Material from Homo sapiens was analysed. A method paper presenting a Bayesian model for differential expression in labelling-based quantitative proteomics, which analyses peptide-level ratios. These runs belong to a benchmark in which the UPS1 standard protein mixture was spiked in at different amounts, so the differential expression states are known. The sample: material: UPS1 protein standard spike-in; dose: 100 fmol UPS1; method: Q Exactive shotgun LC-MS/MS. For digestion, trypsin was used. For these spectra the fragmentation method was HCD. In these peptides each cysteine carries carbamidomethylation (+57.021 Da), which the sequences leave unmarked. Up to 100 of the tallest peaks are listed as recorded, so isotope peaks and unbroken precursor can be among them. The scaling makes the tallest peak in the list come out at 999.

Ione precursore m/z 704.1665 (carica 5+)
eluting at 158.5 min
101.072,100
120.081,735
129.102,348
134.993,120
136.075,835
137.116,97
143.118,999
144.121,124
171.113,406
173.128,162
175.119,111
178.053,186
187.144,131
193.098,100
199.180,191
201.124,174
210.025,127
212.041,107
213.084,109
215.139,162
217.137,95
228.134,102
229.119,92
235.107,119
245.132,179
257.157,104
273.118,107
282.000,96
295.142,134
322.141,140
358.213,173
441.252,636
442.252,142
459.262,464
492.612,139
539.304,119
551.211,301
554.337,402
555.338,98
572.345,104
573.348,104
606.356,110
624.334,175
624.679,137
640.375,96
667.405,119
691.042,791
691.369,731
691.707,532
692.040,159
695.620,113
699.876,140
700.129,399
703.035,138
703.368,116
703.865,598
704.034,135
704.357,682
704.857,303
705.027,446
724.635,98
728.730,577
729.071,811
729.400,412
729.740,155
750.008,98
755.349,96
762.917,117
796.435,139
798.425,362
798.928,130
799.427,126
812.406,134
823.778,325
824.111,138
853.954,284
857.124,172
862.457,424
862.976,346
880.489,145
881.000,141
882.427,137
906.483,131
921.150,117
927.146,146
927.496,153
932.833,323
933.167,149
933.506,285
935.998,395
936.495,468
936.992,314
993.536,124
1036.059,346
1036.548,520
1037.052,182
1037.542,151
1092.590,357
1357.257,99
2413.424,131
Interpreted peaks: [(175.119, "y1 +R"), (539.304, "y5"), (667.405, "y6 +K"), (796.435, "y7 +E"), (640.375, "y11 2+"), (762.917, "y13 2+ +MN"), (798.425, "y14 2+ +A"), (862.457, "y15 2+ +Q"), (935.998, "y16 2+ +F"), (624.334, "y16 3+"), (1036.059, "y18 2+ +SL"), (691.042, "y18 3+"), (1092.590, "y19 2+ +I"), (728.730, "y19 3+"), (857.124, "y23 3+"), (171.113, "b2 +AV"), (853.954, "y15-NH3 2+"), (927.496, "y16-NH3 2+"), (143.118, "a2"), (173.128, "internal-VT-CO"), (201.124, "internal-VT"), (213.084, "internal-DP"), (228.134, "internal-NI"), (273.118, "internal-TGN"), (322.141, "internal-TGY"), (101.072, "imm(Q)"), (120.081, "imm(F)"), (136.075, "imm(Y)"), (144.121, "a2 13C"), (729.071, "y19 3+ 13C"), (729.400, "y19 3+ 13C2"), (729.740, "y19 3+ 13C3"), (798.928, "y14 2+ 13C"), (799.427, "y14 2+ 13C2"), (936.495, "y16 2+ 13C"), (936.992, "y16 2+ 13C2")]
Suggested sequence: AVTGYNDPETGNIISLFQAMNKELIEKGHGIR via the M+1 peak
Probability: 0.90
PTMs: none
Theoretical neutral mass: 3514.7879 Da
Share of listed intensity explained: 45%
From protein: Desmoplakin (DSP, P15924)
Location: 2335-2366
Measured neutral mass: 3515.796 Da (M+1 peak)
Order not shown by the fragments: A1-V2, T3-E9, T10-I13, S15-L16, M20-N21, K22-I25, G28-I31